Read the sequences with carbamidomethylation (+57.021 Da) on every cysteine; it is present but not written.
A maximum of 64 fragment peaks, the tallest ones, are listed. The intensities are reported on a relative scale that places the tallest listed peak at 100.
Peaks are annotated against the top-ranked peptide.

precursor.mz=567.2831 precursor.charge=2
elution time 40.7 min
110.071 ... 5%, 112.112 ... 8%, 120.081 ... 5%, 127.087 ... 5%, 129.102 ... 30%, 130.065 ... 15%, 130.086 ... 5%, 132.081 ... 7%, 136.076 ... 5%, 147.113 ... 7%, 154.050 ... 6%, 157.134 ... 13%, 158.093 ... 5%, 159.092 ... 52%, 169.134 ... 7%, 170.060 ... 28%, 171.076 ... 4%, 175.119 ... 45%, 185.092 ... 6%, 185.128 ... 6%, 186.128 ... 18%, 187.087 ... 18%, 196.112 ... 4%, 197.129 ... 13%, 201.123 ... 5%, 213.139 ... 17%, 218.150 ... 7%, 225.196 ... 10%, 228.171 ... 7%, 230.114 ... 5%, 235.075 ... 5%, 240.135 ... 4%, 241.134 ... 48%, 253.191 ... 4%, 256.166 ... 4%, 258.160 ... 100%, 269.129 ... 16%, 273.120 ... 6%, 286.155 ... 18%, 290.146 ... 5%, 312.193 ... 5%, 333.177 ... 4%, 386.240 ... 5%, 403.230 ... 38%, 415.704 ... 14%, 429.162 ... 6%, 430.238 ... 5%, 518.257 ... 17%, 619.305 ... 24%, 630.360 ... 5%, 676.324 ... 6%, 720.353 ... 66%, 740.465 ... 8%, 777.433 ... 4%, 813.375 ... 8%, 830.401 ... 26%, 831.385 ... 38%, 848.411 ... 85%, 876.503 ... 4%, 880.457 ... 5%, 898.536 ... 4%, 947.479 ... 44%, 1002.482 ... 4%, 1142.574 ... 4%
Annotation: y1 +R (175.119) | y2 +D (290.146) | y3 +L (403.230) | y4 +D (518.257) | y5 +T (619.305) | y6 +T (720.353) | y7 +Q (848.411) | y8 +V (947.479) | b2 +WV (286.155) | y1-NH3 (158.093) | y2-NH3 (273.120) | y7-H2O (830.401) | y7-NH3 (831.385) | y7-H2O++ (415.704) | a2 (258.160) | internal-QT (230.114) | Imm-W (159.092)
What it could be:
1. WVQTTDLDR - very strong
PTMs: none
Precursor error: +0.3 ppm
Explained intensity: 59%
Bond coverage: 8 of 8
From protein: Leucine-rich repeat-containing protein 37B (LRRC37B, Q96QE4)
Protein's organism: Homo sapiens
Measured neutral mass: 1132.552 Da
Residues whose order the peaks leave open: none

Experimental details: This sample is of Homo sapiens origin. Sample conditions: clinical group: histologically normal; time: adult; material: testis; extract: basic reversed-phase peptide fractionation; method: basic reversed-phase fractionation, LTQ Orbitrap Elite; fraction: 06. Proteolysis was carried out with trypsin. Ions fragmented via HCD.